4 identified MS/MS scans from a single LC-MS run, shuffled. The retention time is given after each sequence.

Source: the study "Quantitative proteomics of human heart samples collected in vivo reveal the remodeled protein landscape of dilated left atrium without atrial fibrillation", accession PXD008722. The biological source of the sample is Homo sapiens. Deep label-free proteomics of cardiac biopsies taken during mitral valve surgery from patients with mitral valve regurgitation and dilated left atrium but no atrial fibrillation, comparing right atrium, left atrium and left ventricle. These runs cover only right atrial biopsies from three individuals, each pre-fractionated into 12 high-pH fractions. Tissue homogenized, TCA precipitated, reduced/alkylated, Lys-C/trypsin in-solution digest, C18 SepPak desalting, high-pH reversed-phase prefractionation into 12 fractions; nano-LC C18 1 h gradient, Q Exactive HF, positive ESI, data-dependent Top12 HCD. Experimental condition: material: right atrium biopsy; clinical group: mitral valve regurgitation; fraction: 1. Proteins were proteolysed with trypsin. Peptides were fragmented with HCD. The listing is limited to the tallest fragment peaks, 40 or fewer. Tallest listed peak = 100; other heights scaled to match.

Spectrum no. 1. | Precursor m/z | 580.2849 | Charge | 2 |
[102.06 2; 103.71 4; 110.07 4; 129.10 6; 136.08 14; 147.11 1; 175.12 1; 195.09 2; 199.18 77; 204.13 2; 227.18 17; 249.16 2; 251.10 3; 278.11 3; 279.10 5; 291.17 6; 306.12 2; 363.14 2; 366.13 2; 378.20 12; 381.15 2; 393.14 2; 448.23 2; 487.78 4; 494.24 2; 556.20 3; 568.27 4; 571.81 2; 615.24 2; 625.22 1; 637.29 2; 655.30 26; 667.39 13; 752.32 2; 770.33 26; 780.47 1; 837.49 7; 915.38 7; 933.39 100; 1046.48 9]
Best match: LIYDSW(kyn)SSGK
Match confidence: fairly confident, 90%
Explained peaks:
129.10  y1-H2O
136.08  immonium Y
147.11  y1
199.18  a2
204.13  y2
227.18  b2
251.10  internal YD-CO
278.11  internal SW(kyn)
279.10  internal YD
291.17  y3
366.13  internal YDS
378.20  y4
393.14  internal DSW(kyn)
556.20  internal YDSW(kyn)
568.27  y5
637.29  y6-H2O
655.30  y6
752.32  y7-H2O
770.33  y7
915.38  y8-H2O
933.39  y8
1046.48  y9
Eluted at 28.7 min

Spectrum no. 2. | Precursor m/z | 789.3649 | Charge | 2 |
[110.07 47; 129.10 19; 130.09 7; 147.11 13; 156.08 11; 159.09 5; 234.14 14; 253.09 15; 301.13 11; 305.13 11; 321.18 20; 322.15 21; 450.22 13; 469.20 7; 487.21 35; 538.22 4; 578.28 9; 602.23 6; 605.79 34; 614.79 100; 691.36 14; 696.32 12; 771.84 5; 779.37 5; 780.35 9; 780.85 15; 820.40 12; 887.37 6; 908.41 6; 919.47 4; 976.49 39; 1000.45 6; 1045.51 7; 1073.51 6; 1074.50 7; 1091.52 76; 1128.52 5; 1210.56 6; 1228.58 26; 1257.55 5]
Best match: WYHN(deam)GVELQESSK
Match confidence: confident, 99%
Explained peaks:
110.07  immonium H
129.10  y1-H2O
130.09  y1-NH3
147.11  y1
159.09  immonium W
234.14  y2
253.09  internal HN(deam)
301.13  internal YH
321.18  y3
322.15  a2
450.22  y4
469.20  b3-H2O
487.21  b3
578.28  y5
602.23  b4
605.79  y11-H2O++
614.79  y11++
691.36  y6
696.32  y12++
780.35  prec-H2O++
780.85  prec-NH3++
820.40  y7
887.37  b7
919.47  y8
976.49  y9
1000.45  b8
1073.51  y10-H2O
1074.50  y10-NH3
1091.52  y10
1128.52  b9
1210.56  y11-H2O
1228.58  y11
1257.55  b10
Eluted at 30.3 min

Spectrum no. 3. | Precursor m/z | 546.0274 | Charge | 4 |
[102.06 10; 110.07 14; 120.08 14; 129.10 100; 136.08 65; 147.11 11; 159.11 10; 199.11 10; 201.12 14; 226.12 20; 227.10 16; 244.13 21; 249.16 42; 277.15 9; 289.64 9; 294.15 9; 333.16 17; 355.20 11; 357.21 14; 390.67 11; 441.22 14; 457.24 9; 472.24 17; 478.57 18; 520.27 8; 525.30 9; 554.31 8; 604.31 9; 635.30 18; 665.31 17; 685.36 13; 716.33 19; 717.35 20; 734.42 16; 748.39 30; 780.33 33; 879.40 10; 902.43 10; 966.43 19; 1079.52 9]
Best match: LYDKIDPEKLSVN(deam)SHFM(ox)K
Match confidence: confident, 99%
Explained peaks:
102.06  immonium E
110.07  immonium H
120.08  immonium F
129.10  y1-H2O
136.08  immonium Y
147.11  y1
199.11  internal PE-CO
201.12  internal LS
227.10  internal PE
244.13  internal DK
249.16  a2
277.15  b2
289.64  y4++
294.15  y2
333.16  y5++
355.20  internal PEK
357.21  internal DKI
390.67  y6++
441.22  y3
472.24  internal DKID
478.57  y12+++
520.27  b4
604.31  y10++
665.31  y5
685.36  y12-CH4SO++
716.33  y6-CH4SO
717.35  y12++
748.39  b6
780.33  y6
879.40  y7
902.43  y8-CH4SO
966.43  y8
1079.52  y9
Eluted at 38.7 min

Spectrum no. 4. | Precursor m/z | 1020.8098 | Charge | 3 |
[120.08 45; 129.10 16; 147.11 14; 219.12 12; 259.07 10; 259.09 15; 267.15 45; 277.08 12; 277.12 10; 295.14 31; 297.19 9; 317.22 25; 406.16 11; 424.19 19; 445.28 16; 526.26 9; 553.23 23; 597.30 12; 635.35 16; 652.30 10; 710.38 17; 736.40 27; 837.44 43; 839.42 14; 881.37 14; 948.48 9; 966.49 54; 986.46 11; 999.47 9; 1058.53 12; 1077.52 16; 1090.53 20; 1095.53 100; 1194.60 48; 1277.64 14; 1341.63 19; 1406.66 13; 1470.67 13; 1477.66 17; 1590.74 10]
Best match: FFEEVNDPAKNDALEM(ox)VEETTW(kyn)QGLK
Match confidence: fairly confident, 90%
Explained peaks:
120.08  immonium F
129.10  y1-H2O
147.11  y1
259.07  internal EM(ox)-H2O
259.09  internal EE
267.15  a2
277.08  internal EM(ox)
277.12  internal FE
295.14  b2
297.19  internal PAK
317.22  y3
406.16  internal FEE
424.19  b3
445.28  y4
526.26  internal PAKND
553.23  b4
597.30  internal PAKNDA
635.35  y5
652.30  b5
736.40  y6
837.44  y7
881.37  b7
948.48  y8-H2O
966.49  y8
999.47  prec-CH4SO+++
1058.53  y19-CH4SO++
1077.52  y9-H2O
1090.53  y19++
1095.53  y9
1194.60  y10
1277.64  y11-CH4SO
1341.63  y11
1470.67  y12
1477.66  b13
1590.74  b14
Eluted at 54.3 min